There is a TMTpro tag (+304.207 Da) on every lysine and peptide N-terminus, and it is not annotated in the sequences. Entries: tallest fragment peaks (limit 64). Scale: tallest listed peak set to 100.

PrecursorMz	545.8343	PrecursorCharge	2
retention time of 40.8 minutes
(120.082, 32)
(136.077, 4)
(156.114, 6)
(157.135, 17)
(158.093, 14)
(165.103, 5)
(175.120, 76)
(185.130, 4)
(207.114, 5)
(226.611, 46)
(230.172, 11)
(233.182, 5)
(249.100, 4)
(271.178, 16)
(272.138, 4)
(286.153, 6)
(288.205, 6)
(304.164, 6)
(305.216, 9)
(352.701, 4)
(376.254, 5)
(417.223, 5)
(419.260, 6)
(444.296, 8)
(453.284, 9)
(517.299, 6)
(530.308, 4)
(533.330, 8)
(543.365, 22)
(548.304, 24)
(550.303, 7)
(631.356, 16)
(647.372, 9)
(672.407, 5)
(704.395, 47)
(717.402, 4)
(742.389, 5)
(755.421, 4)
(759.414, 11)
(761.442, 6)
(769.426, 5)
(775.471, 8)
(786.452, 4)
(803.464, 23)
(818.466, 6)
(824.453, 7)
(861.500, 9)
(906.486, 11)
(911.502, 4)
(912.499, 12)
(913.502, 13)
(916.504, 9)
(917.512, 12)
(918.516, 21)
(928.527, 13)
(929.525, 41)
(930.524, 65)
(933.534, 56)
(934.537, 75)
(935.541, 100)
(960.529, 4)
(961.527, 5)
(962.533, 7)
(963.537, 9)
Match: NEVGVLR (prob. 99%)
Modified residues: only the fixed ones
Theoretical neutral mass: 1089.6467 Da
Backbone bonds with an ion: 6 of 6
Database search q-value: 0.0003
Protein: Serine/threonine-protein kinase B-raf (Braf, P28028)
Organism: Mus musculus
Peak assignments:
158.093: y1-NH3
175.120: y1
271.178: y2-NH3
288.205: y2
305.216: intact tag
419.260: b1
444.296: y4
543.365: y5
548.304: b2
647.372: b3
672.407: y6
704.395: b4
775.471: a5
803.464: b5

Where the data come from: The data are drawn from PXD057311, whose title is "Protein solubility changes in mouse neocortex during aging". Organism of origin: Mus musculus. Sample conditions: run type: fraction series; material: neocortex; fraction: basic pH fraction 54. Digestion enzyme: trypsin. Acquired on Orbitrap Exploris 480 with HCD.